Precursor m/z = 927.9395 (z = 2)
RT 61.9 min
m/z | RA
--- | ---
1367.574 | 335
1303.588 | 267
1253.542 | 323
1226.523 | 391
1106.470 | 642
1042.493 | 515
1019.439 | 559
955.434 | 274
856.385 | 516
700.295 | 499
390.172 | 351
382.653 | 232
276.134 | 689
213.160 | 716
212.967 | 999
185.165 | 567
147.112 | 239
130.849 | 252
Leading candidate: LVFQNFSYGVNEM[Oxidation]YK (prob. 99%)
Formula: C86H123N19O25S; Calculated monoisotopic mass: 1853.8658 Da; Error: -0.7 ppm; Cleavages seen: 8 of 14; Organism: Bos taurus; Precursor neutral mass: 1853.864 Da; Residues the ladder does not order: L1-V2, F3-Q4, G9-V10, N11-Y14
Identified fragments:
y1 147.112
y5 700.295
y7 856.385
y8 1019.439
y9 1106.470
y10 1253.542
y11 1367.574
b2 213.160
y11-CH4SO 1303.588
a2 185.165
int(FQ) 276.134

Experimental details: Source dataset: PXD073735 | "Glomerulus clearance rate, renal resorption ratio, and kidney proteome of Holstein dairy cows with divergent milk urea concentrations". The sample was prepared from Bos taurus. Sample details: strain: German Holstein; material: kidney cortex and medulla; medium: total mixed ration, 15% crude protein. Digested with trypsin. Which instrument? Q Exactive HF.